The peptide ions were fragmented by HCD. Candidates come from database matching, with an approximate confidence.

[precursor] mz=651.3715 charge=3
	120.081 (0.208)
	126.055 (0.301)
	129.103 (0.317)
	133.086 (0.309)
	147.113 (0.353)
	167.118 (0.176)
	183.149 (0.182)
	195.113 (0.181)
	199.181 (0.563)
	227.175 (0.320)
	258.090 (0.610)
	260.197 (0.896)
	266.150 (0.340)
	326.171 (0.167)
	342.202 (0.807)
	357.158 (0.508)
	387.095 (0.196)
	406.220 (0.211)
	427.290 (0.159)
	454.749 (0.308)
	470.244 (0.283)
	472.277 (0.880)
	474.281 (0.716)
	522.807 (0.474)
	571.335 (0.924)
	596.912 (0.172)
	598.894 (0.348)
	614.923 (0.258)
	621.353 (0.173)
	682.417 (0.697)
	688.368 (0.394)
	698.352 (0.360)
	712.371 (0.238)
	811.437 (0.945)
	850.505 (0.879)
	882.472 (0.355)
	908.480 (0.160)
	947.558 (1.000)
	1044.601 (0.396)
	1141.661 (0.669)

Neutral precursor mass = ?
1951.093 Da; that is (m/z − 1.00728) times 3.

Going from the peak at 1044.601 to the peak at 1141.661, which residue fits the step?
Observed difference: 97.060. Matching residue: proline (P). Residue mass: 97.053.

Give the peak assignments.
mz,ion
147.113,y1
260.197,y2
472.277,y4
682.417,y6
850.505,y8
947.558,y9
474.281,y9++
1044.601,y10
522.807,y10++
1141.661,y11
571.335,y11++
227.175,b2
342.202,b3
712.371,b6
811.437,b7
129.103,y1-H2O
199.181,a2
167.118,int. PP-CO
195.113,int. PP
258.090,int. PC(+57.02)
266.150,int. PPA
326.171,int. DLP
357.158,int. PC(+57.02)V
470.244,int. LPC(+57.02)V

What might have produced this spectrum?
LLDLPC(+57.02)VPPPPAPIPDLK (prob. 0.99)

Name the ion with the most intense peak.
m/z: 947.558 | Ion: y9 | Description: the last 9 residues (PPAPIPDLK), charge 1+